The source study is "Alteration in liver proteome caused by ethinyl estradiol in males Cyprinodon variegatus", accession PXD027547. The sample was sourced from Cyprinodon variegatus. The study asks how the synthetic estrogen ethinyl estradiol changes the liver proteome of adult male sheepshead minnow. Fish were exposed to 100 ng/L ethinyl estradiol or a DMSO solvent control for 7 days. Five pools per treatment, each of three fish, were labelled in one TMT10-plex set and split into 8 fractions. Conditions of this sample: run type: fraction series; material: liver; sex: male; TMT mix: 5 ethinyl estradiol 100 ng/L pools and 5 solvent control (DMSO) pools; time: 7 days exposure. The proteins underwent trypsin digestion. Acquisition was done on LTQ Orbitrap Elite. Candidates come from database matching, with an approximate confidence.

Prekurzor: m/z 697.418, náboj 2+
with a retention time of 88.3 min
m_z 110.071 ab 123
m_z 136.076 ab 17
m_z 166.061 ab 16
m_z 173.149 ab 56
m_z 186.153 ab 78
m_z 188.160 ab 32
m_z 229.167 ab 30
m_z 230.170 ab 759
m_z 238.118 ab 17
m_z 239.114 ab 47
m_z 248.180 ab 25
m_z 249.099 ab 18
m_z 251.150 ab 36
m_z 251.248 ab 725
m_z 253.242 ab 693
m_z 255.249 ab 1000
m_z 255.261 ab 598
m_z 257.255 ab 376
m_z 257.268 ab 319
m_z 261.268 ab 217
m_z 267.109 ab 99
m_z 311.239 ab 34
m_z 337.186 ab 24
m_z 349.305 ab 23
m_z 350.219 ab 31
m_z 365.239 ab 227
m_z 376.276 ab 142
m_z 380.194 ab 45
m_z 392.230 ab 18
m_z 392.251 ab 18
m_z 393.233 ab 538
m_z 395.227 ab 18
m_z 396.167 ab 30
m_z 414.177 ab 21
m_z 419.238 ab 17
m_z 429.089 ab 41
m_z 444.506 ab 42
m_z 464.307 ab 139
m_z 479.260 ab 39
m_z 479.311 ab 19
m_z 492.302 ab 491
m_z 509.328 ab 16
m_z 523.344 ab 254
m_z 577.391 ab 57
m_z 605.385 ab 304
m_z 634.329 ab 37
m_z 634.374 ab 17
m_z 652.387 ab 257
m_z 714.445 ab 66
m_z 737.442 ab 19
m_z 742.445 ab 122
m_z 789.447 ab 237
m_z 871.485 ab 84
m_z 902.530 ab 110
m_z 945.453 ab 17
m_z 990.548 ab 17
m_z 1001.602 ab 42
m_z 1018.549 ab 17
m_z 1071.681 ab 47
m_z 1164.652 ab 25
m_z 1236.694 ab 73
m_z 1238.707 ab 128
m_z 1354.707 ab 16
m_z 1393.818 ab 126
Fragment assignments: {"230.17": "tag ion", "393.23": "b1+", "492.30": "b2+", "605.39": "b3+", "652.39": "y3+", "523.34": "y2+", "789.45": "y4+", "365.24": "a1+", "376.28": "y1+", "464.31": "a2+", "1393.82": "precursor+", "110.07": "imm H", "742.45": "b4+", "902.53": "y5+", "871.49": "b5+", "714.45": "a4+", "577.39": "a3+", "380.19": "int IHE", "1001.60": "y6+", "479.26": "int VIHE", "350.22": "int VIH", "396.17": "int HEF-H2O", "414.18": "int HEF", "395.23": "y4++", "634.37": "y3-H2O+", "1018.55": "b6+", "136.08": "imm Y"}
Likeliest peptide: (+229.16)-YVIHEFK(+229.16) [99%]
Monoisotopic mass: 1392.8171 Da | Intensity explained: 46% | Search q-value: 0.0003 | Protein match: Isocitrate dehydrogenase [NADP] (A0A3Q2C9H4) | Location: 166-172